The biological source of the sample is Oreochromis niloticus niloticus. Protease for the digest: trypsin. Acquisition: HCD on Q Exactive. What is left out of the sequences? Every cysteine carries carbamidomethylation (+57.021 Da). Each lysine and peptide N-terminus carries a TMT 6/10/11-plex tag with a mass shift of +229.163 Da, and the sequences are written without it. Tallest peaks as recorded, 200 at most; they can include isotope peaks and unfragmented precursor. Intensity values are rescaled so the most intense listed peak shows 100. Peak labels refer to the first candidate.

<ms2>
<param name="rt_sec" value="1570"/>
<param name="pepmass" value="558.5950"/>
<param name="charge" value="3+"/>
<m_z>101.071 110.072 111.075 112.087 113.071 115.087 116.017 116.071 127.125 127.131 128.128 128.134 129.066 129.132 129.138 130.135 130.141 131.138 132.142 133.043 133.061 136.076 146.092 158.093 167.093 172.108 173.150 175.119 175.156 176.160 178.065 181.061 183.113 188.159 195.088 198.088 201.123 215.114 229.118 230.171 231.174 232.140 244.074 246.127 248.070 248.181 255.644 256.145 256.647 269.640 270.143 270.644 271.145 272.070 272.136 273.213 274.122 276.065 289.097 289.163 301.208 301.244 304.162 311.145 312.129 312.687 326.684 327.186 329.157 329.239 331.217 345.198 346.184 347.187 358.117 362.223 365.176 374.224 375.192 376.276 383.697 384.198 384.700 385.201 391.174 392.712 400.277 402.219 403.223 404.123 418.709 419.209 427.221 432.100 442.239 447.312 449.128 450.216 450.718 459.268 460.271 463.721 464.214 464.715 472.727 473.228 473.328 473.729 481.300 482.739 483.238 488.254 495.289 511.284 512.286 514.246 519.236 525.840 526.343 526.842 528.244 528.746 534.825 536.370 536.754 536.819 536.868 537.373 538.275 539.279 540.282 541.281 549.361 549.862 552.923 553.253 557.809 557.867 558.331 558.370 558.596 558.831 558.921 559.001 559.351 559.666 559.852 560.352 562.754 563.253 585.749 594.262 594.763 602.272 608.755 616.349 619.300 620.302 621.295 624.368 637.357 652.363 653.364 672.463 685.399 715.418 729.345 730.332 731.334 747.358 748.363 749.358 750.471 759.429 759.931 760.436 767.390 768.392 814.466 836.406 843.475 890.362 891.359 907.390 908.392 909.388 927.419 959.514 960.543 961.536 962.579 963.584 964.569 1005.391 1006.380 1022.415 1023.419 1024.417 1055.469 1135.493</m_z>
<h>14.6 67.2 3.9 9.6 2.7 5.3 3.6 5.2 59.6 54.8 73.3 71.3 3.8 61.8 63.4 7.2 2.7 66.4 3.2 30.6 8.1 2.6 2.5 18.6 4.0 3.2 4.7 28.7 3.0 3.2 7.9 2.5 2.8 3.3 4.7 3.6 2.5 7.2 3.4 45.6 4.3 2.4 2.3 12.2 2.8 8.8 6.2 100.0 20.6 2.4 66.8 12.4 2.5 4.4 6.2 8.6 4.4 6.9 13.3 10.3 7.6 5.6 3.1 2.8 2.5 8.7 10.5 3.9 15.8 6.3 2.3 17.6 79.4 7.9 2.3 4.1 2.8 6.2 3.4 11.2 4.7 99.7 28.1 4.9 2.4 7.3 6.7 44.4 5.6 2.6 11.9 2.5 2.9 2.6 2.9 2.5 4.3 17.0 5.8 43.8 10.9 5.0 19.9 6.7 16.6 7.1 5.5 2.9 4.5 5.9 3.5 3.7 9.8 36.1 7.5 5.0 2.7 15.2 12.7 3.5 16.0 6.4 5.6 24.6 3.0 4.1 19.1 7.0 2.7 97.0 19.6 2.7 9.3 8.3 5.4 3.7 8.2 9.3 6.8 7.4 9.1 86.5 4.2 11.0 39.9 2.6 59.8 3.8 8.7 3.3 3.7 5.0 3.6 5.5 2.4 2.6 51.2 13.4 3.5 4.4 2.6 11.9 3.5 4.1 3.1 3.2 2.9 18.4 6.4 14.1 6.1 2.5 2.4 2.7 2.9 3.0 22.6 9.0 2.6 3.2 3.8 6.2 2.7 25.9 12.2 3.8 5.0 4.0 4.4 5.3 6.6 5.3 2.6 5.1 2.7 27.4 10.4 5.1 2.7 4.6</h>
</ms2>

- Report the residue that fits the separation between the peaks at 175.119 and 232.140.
  The two peaks differ by 57.021; this matches glycine (G), residue mass 57.021.

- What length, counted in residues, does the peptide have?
  It contains 13 residues.

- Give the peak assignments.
  imm(Q) (101.071), imm(H) (110.072), imm(H) isotope (111.075), imm(R-NH3) (112.087), reporter (127.125), reporter (127.131), reporter (128.128), reporter (128.134), reporter (129.132), reporter (129.138), reporter (130.135), reporter (130.141), reporter (131.138), reporter isotope (132.142), imm(C(cam)) (133.043), y1-NH3 (158.093), int. GH-CO (167.093), y1 (175.119), int. GH (195.088), int. LD-CO (201.123), y2-NH3 (215.114), int. LD (229.118), whole tag (230.171), whole tag isotope (231.174), y2 (232.140), int. CI-CO (246.127), int. DC-CO (248.070), b3(2+) (270.143), b3(2+) isotope (270.644), b3(2+) 2nd isotope (271.145), y3-NH3 (272.136), int. CI (274.122), int. DC (276.065), int. CQ (289.097), y3 (289.163), b4(2+) (326.684), b4(2+) isotope (327.186), y4-NH3 (329.157), b1 (345.198), y4 (346.184), y4 isotope (347.187), a2 (374.224), b5-H2O(2+) (375.192), b5(2+) (384.198), b5(2+) isotope (384.700), b5(2+) 2nd isotope (385.201), b2 (402.219), b2 isotope (403.223), int. DCQ (404.123), y5-NH3 (442.239), int. CQC (449.128), y5 (459.268), y5 isotope (460.271), b6(2+) (464.214), b6(2+) isotope (464.715), a3 (511.284), a3 isotope (512.286), b7-H2O(2+) (519.236), b7(2+) (528.244), b7(2+) isotope (528.746), b3 (539.279), b3 isotope (540.282), b3 2nd isotope (541.281), precursor-NH3(3+) (552.923), precursor-NH3(3+) isotope (553.253), precursor(3+) (558.596), y6-NH3 (602.272), y6 (619.300), y6 isotope (620.302), a4 (624.368), b4 (652.363), b4 isotope (653.364), y7-NH3 (730.332), y7-NH3 isotope (731.334), y7 (747.358), y7 isotope (748.363), b5 (767.390), b5 isotope (768.392), y8-NH3 (890.362), y8-NH3 isotope (891.359), y8 (907.390), y8 isotope (908.392), y8 2nd isotope (909.388), b6 (927.419), y9-NH3 (1005.391), y9 (1022.415), y9 isotope (1023.419), y9 2nd isotope (1024.417), y10 (1135.493)

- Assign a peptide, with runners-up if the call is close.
  DGHLDCQCIGGGR, probability 0.99